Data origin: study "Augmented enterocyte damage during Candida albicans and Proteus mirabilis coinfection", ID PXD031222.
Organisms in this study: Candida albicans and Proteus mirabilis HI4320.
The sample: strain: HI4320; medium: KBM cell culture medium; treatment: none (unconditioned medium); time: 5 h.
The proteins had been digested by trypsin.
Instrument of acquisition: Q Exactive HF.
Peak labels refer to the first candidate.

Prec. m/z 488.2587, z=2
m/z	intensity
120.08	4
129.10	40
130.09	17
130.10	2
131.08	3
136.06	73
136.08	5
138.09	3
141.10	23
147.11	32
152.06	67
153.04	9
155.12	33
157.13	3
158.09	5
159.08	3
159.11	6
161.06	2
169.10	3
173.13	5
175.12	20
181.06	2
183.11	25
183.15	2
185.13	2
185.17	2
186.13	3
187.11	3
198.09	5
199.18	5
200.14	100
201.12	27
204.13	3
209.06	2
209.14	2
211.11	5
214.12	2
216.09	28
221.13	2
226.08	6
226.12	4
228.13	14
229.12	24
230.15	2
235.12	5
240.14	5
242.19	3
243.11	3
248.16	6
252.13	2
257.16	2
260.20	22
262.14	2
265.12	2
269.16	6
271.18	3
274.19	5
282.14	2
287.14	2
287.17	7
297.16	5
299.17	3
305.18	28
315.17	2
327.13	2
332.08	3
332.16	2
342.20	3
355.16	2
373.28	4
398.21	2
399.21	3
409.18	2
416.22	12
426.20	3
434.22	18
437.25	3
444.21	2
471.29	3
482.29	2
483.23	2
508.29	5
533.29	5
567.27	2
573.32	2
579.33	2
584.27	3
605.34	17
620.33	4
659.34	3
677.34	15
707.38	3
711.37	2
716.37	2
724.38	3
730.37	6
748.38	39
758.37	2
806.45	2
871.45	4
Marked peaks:
147.11,y_1 +K
248.16,y_2 +T
305.18,y_3 +G
434.22,y_4 +E
533.29,y_5 +V
620.33,y_6 +S
677.34,y_7 +G
748.38,y_8 +A
228.13,b_2 +NI
299.17,b_3 +A
129.10,y_1-H2O
130.09,y_1-NH3
230.15,y_2-H2O
287.17,y_3-H2O
416.22,y_4-H2O
659.34,y_7-H2O
730.37,y_8-H2O
211.11,b_2-NH3
282.14,b_3-NH3
426.20,b_5-NH3
200.14,a_2
271.18,a_3
315.17,internal AGSV
Candidates:
- NIAGSVEGTK, probability 0.99
PTMs: none | Formula: C40H70N12O16 | Error: -0.4 ppm | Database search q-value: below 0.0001 | Organism: Proteus mirabilis | Neutral mass: 974.503 Da | Order not fixed by the main ion series: N1-I2